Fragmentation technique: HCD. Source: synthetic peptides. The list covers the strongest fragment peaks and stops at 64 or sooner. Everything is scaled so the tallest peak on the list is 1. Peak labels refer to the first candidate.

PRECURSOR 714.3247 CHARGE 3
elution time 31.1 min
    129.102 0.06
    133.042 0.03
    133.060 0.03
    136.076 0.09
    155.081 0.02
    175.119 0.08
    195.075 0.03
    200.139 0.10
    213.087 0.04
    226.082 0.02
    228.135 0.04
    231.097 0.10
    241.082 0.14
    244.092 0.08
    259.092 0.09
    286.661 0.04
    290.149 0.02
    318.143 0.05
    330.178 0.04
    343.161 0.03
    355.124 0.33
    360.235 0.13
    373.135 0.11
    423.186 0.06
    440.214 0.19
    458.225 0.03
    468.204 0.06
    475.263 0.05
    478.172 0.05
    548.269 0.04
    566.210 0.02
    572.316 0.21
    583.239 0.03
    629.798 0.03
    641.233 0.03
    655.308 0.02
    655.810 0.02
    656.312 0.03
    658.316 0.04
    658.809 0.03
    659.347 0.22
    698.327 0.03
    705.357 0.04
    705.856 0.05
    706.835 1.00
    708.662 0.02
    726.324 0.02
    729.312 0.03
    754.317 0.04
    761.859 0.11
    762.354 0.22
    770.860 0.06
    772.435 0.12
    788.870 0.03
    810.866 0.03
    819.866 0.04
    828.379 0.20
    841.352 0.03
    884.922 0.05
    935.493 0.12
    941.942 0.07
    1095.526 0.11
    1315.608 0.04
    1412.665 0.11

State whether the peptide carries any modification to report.
Yes, as follows: carbamidomethylation on C10.

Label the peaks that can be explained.
175.119 (y1 +R), 360.235 (y3 +GK), 475.263 (y4 +D), 572.316 (y5 +P), 286.661 (y5++), 659.347 (y6 +S), 330.178 (y6++), 772.435 (y7 +L), 935.493 (y8 +Y), 1095.526 (y9 +C[Carbamidomethyl]), 548.269 (y9++), 629.798 (y10++ +Y), 1315.608 (y11 +G), 1412.665 (y12 +P), 706.835 (y12++), 770.860 (y13++ +Q), 828.379 (y14++ +D), 884.922 (y15++ +I), 941.942 (y16++ +N), 259.092 (b2 +EE), 373.135 (b3 +N), 729.312 (b6 +IDQ), 698.327 (y12-NH3++), 761.859 (y13-H2O++), 762.354 (y13-NH3++), 819.866 (y14-NH3++), 241.082 (b2-H2O), 355.124 (b3-H2O), 468.204 (b4-H2O), 583.239 (b5-H2O), 231.097 (a2), 155.081 (PG internal), 200.139 (NI-CO internal), 213.087 (PD internal), 226.082 (EN-H2O internal), 228.135 (NI internal), 244.092 (EN internal), 318.143 (PGY internal), 343.161 (NID internal), 478.172 (PGYC[Carbamidomethyl] internal), 133.042 (imm. C(cam)), 136.076 (imm. Y)

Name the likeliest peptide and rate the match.
EENIDQPGYC[Carbamidomethyl]YLSPDGKR [confident, 99%]

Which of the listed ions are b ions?
b2, b3 and b6.

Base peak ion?
That peak, m/z 706.835, is y12++: the last 12 residues (PGYCYLSPDGKR), charge 2+.